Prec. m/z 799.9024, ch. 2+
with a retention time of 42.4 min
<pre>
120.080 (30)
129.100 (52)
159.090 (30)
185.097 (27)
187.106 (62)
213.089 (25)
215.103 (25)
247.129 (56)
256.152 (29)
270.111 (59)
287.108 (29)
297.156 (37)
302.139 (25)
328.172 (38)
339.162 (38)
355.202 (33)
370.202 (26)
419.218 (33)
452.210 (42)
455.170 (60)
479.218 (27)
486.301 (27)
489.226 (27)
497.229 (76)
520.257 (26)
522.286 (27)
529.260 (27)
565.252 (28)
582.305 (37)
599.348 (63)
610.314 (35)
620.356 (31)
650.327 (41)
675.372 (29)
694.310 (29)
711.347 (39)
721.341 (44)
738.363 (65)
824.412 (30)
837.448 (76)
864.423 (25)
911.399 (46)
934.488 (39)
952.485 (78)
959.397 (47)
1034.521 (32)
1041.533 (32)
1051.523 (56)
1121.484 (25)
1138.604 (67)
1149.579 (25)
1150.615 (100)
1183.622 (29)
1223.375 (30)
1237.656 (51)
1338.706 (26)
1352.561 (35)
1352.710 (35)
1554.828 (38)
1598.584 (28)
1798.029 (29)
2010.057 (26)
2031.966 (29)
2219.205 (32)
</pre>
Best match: DVPDGLNLGAVVSDVE 99%
Molecular formula: C68H111N17O27; Precursor mass error: +4.2 ppm; Matched intensity: 31%; Cleavages seen: 8 of 15; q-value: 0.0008; Protein match: Sialidase-1 (NEU1, Q99519); Position in protein: 132-147; Precursor neutral mass: 1597.790 Da; Order taken from the database: D1-V2, P3-N7, G9-A10, V15-E16
Peaks accounted for:
y2 +VE 247.129
b2 +DV 215.103
b7 711.347
b8 +L 824.412
b10 +GA 952.485
b11 +V 1051.523
b12 +V 1150.615
b13 +S 1237.656
b14 +D 1352.710
b7-NH3 694.310
b9-NH3 864.423
b10-H2O 934.488
b11-NH3 1034.521
a2 187.106
int PDG 270.111
int VSD 302.139
int PDGLNL 610.314

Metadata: Species of origin: Homo sapiens. The sample: run type: fraction series; strain: IHW09063; material: HLA-homozygous B lymphoblastoid cells; medium: RPMI with 15% fetal bovine serum and sodium pyruvate; extract: HLA-DQ-bound peptides (SPVL3 antibody affinity eluate); fraction: RP-HPLC fraction 25. Digestion protocol: none (no protease). Spectrometer: TripleTOF 5600.